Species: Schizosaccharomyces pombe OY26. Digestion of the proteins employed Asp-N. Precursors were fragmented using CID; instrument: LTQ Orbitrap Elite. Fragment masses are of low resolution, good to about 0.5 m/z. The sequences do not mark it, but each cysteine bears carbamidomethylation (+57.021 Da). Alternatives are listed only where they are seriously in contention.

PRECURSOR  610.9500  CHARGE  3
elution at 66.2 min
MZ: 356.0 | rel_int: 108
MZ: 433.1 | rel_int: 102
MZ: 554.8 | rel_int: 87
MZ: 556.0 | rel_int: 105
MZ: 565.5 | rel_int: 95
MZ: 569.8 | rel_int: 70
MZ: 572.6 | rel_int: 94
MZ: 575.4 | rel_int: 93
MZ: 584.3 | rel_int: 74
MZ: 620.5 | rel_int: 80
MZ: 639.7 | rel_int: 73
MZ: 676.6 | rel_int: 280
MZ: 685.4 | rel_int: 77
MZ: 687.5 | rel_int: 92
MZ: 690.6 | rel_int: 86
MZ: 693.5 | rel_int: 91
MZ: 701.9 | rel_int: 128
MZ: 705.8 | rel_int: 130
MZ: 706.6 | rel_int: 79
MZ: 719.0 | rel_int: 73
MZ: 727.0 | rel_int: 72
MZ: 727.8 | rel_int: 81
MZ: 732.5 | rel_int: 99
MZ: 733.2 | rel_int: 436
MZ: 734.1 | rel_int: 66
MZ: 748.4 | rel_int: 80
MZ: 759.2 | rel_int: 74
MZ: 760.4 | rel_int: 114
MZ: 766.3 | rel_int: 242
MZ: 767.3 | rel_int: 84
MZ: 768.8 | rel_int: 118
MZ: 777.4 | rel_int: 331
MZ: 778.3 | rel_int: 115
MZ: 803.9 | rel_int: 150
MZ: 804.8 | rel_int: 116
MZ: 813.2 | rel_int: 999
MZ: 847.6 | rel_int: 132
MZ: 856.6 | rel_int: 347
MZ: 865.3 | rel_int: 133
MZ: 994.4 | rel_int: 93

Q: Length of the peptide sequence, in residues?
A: It contains 16 residues.

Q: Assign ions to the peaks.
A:
- b6+, 766.3
- b7+ +V, 865.3
- b7++, 433.1
- b8+ +E, 994.4
- b9++ +N, 554.8
- b10++ +M, 620.5
- b12++ +KS, 727.8
- b13++ +V, 777.4
- b14++ +A, 813.2
- b15++ +S, 856.6
- b12-H2O++, 719.0
- b14-H2O++, 803.9
- b15-H2O++, 847.6
- b6+ iso1, 767.3

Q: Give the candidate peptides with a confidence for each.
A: ERYEGMVENMKSVAST
Confidence in the match: 99%

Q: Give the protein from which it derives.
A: Checkpoint signal transducer rad24 (rad24, P42656), residues 20 to 35.

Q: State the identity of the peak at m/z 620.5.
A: m/z 620.5, ion b10++, the first 10 residues (ERYEGMVENM), charge 2+.